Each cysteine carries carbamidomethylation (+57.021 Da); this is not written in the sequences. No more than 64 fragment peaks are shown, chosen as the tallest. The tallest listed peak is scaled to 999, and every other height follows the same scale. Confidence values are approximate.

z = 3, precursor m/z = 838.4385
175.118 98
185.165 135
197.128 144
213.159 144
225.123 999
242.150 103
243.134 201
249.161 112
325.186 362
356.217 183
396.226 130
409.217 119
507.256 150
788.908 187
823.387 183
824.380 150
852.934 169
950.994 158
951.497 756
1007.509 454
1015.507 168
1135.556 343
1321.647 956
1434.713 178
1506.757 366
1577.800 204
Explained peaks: 175.118 is y1 +R, 409.217 is y3 +AY, 823.387 is y6 +NHY, 1007.509 is y8 +AL, 1135.556 is y9 +Q, 1321.647 is y10 +W, 1434.713 is y11 +I, 788.908 is y13 2+ +AA, 852.934 is y14 2+ +Q, 950.994 is y16 2+ +PV, 1015.507 is y17 2+ +E, 243.134 is b2 +[Acetyl]-TV, 356.217 is b3 +L, 225.123 is b2-H2O, 185.165 is internal-VL-CO, 197.128 is internal-PV, 213.159 is internal-VL, 242.150 is internal-LQ, 325.186 is internal-PVQ, 396.226 is internal-PVQA
Matches:
#1 [Acetyl]-TVLQEPVQAAIWQALNHYAYR, probability 0.99
PTMs: acetylation on the N-terminus | Elemental formula: C116H173N31O32 | Precursor error: +2.9 ppm | Explained intensity: 76% | Taxon: Homo sapiens | Measured neutral mass: 2512.294 Da

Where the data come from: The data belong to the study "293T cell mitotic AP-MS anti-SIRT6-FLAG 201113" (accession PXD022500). Sample source (organism): Homo sapiens. Cleavage enzyme: trypsin. Fragmentation was carried out by HCD, with Q Exactive HF as the instrument.